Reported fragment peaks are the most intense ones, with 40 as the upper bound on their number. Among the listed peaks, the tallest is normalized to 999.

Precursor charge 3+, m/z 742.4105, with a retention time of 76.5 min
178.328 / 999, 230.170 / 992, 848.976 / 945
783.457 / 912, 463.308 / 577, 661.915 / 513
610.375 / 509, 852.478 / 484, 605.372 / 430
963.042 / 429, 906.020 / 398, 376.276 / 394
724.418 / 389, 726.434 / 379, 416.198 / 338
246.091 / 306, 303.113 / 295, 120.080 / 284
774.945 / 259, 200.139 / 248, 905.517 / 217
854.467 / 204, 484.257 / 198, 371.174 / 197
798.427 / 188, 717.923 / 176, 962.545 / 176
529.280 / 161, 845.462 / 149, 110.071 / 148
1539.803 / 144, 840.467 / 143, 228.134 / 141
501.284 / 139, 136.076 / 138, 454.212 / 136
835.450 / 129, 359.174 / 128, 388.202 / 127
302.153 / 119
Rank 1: LGMNLMNELK[TMT6plex]QNFSK[TMT6plex]
Match confidence: 99%
Not ruled out: none in contention
Formula: C92[13C]8H167N23[15N]2O27S2 | Theoretical neutral mass: 2224.2114 Da | Error: -0.8 ppm | Intensity explained: 78% | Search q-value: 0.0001 | Precursor neutral mass: 2224.210 Da
Marked peaks:
imm F: 120.080
int NL-CO: 200.139
int NL: 228.134
tag ion: 230.170
int MN: 246.091
b3: 302.153
int GMN: 303.113
int MNL: 359.174
y1: 376.276
a4: 388.202
b4: 416.198
y2: 463.308
a5: 501.284
b5: 529.280
y6^2: 605.372
y3: 610.375
y7^2: 661.915
y8-NH3^2: 717.923
y4: 724.418
y8^2: 726.434
y9-NH3^2: 774.945
y9^2: 783.457
y5-NH3: 835.450
y10-NH3^2: 840.467
y10^2: 848.976
y5: 852.478
y11^2: 905.517
y11^2 isotope: 906.020
y12^2: 962.545

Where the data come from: Sample species: Homo sapiens. Experimental condition: material: cultured cells. Proteins were subjected to digestion with trypsin. Fragmentation was carried out by HCD, with Orbitrap Fusion Lumos as the instrument.